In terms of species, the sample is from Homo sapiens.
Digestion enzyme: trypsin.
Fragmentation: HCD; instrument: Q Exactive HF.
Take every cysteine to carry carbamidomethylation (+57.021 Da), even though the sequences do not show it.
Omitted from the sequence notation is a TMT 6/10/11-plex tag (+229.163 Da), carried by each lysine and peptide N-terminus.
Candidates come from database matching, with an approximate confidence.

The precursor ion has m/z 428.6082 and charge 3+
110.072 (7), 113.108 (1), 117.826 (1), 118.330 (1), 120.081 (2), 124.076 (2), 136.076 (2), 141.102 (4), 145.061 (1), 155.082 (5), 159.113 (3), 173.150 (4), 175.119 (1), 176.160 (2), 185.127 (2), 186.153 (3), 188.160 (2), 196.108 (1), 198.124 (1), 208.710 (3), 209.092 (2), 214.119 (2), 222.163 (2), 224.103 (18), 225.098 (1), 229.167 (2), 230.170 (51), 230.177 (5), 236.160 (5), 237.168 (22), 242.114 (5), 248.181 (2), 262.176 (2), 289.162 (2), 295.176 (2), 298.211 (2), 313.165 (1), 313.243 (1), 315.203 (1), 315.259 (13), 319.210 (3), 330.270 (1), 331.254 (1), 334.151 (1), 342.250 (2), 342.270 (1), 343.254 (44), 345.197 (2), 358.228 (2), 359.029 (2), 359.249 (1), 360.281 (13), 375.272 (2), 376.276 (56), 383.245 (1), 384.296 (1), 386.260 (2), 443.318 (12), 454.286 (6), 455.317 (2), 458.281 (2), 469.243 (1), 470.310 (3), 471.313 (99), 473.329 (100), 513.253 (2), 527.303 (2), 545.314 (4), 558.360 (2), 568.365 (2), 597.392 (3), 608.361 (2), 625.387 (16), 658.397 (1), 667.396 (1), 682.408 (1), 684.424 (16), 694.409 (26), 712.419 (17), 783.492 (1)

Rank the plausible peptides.
LQPGSVPK
Certainty: firm

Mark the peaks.
* 473.329 = y2+
* 471.313 = b2+
* 376.276 = y1+
* 230.170 = whole tag
* 343.254 = b1+
* 694.409 = b5-H2O+
* 237.168 = y2++
* 224.103 = int PGS-H2O
* 712.419 = b5+
* 684.424 = a5+
* 625.387 = b4+
* 315.259 = a1+
* 443.318 = a2+
* 454.286 = b2-NH3+
* 155.082 = int PG
* 242.114 = int PGS
* 597.392 = a4+
* 568.365 = b3+
* 608.361 = b4-NH3+
* 455.317 = y2-H2O+
* 359.249 = y1-NH3+
* 145.061 = int GS

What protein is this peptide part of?
Calponin-2 (CNN2, Q99439), residues 67 to 74.

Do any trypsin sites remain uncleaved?
Missed cleavages: none.

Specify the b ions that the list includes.
b1, b2, b3, b4 and b5.

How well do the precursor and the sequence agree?
With a calculated m/z of 428.6078, the error comes to +1.0 ppm.